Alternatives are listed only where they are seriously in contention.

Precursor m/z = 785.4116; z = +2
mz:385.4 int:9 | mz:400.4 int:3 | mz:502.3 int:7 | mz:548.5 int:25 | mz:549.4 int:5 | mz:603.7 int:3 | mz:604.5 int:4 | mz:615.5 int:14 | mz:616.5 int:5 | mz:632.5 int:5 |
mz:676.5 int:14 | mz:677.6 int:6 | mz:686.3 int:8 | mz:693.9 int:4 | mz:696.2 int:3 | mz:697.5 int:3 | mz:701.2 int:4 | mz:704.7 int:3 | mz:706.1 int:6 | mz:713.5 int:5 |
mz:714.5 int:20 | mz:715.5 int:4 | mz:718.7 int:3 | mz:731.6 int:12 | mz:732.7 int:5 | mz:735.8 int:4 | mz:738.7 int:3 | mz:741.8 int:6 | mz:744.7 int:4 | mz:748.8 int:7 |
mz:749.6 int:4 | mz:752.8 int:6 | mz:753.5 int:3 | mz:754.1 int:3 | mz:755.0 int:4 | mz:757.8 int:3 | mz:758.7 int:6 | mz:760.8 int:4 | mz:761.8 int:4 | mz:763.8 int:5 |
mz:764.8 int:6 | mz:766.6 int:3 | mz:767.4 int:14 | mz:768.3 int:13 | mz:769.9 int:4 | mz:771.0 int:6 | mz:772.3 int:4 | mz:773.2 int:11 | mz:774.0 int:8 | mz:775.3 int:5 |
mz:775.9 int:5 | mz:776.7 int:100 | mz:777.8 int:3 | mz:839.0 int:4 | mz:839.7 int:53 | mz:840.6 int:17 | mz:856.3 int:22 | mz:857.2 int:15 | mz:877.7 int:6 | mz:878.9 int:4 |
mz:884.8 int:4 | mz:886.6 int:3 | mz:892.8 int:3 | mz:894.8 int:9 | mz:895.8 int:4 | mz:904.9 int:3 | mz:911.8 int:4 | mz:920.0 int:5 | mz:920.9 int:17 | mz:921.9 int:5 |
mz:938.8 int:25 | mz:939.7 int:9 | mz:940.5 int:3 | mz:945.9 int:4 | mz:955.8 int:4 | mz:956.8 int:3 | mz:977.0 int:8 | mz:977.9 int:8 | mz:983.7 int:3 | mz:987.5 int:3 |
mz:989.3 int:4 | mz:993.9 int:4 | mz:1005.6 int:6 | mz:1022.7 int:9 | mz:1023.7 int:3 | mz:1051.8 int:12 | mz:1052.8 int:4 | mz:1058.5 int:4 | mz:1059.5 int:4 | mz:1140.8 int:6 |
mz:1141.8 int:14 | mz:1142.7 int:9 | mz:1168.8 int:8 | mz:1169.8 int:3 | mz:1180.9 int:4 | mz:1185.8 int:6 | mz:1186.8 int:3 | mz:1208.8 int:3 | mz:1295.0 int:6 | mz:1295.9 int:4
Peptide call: QFNELVYQYPIR [highly likely, 90%]
Calculated monoisotopic mass: 1568.7987 Da
Precursor error: +6.3 ppm
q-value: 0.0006
Precursor neutral mass: 1568.809 Da
Peaks accounted for:
  385.4 y3
  502.3 b4-NH3
  548.5 y4
  549.4 y4 isotope
  604.5 a5
  615.5 b5-NH3
  616.5 b5-NH3 isotope
  632.5 b5
  676.5 y5
  677.6 y5 isotope
  713.5 b6-H2O
  714.5 b6-NH3
  715.5 b6-NH3 isotope
  731.6 b6
  732.7 b6 isotope
  776.7 precursor-H2O++
  839.7 y6
  840.6 y6 isotope
  877.7 b7-NH3
  938.8 y7
  939.7 y7 isotope
  1005.6 b8-NH3
  1022.7 b8
  1023.7 b8 isotope
  1051.8 y8
  1052.8 y8 isotope
  1168.8 b9-NH3
  1169.8 b9-NH3 isotope
  1180.9 y9
  1185.8 b9
  1186.8 b9 isotope

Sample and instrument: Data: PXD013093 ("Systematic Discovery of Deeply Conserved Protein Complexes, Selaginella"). Sample origin: Selaginella moellendorffii. Recorded for this sample: run type: fraction series; material: green tissue; extract: native protein extract, size exclusion chromatography; fraction: SEC fraction 20. Protease: trypsin. The measurements were made on Orbitrap Fusion Lumos. Fragments were measured at unit resolution, so match them within 0.5 m/z.